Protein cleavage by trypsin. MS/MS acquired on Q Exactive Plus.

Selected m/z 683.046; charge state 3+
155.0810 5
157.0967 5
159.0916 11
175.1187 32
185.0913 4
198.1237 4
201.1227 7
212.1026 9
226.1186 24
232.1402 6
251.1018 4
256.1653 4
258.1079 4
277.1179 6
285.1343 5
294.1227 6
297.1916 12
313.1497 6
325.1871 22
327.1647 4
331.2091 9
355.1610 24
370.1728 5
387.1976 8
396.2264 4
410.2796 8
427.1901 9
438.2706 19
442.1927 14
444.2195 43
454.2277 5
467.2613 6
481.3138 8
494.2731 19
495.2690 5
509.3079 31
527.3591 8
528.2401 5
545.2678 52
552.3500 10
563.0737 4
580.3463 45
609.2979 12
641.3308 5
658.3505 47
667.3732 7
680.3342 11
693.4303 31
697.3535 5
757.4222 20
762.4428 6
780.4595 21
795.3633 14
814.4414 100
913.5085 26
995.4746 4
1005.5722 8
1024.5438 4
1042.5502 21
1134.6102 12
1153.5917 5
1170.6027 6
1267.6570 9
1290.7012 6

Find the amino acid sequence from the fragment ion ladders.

A neutral mass of 2046.116 Da follows from the precursor at m/z 683.046 with charge 3+.

y ladder, starting at 19.018 for water plus a proton, read from the C-terminus:
y1 175.1187: +156.1009 = R
y3 387.1976: +212.0789 = possibly D + P (order not shown)
y4 444.2195: +57.0219 = G
y5 545.2678: +101.0483 = T
y6 658.3505: +113.0827 = L/I
y7 757.4222: +99.0717 = V
y8 814.4414: +57.0192 = G
y9 913.5085: +99.0671 = V
y10 1042.5502: +129.0417 = E
y11 1170.6027: +128.0525 = Q
y12 1267.6570: +97.0543 = P
Going from the last y ion to the whole peptide (MH+): 779.47 = residues not identified by this step

b series, N-terminal end first, starting from the mass of a proton (1.007):
b2 155.0810: +154.0737 = possibly G + P (order not shown)
b3 212.1026: +57.0216 = G
b4 325.1871: +113.0845 = L/I
b5 438.2706: +113.0835 = L/I
b6 509.3079: +71.0373 = A
b7 580.3463: +71.0384 = A
b8 693.4303: +113.0840 = L/I
b9 780.4595: +87.0292 = S
b11 1005.5722: +225.1127 = possibly P + Q (order not shown)
b12 1134.6102: +129.0380 = E
b? 1290.7012: +156.0910 = possibly R, or G + V (order not shown)

The steps fix [154.0737]GLLAALSPQEVGVLTG[212.0789]R, where a mass stands for residues that they leave open. Leu and Ile weigh the same, so both are written L.

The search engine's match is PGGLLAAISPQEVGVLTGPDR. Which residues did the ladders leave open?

154.0737: PG, 154.074 by calculation
212.0789: PD, 212.080 by calculation
Whole peptide: calculated 2046.111 Da, measured 2046.116.

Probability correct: 0.99
Peak assignments:
  155.0810 b2
  157.0967 int VG
  175.1187 y1
  185.0913 int SP
  198.1237 int PQ-CO
  201.1227 int IS
  212.1026 b3
  226.1186 int PQ
  256.1653 int LAA
  258.1079 int QE
  297.1916 a4
  313.1497 int SPQ
  325.1871 b4
  355.1610 int PQE
  370.1728 y3-NH3
  387.1976 y3
  427.1901 y4-NH3
  438.2706 b5
  442.1927 int SPQE
  444.2195 y4
  454.2277 int PQEV
  481.3138 a6
  509.3079 b6
  528.2401 y5-NH3
  545.2678 y5
  552.3500 a7
  580.3463 b7
  641.3308 y6-NH3
  658.3505 y6
  693.4303 b8
  757.4222 y7
  762.4428 b9-H2O
  780.4595 b9
  814.4414 y8
  913.5085 y9
  1005.5722 b11
  1024.5438 y10-H2O
  1042.5502 y10
  1134.6102 b12
  1153.5917 y11-NH3
  1170.6027 y11
  1267.6570 y12
  1290.7012 b14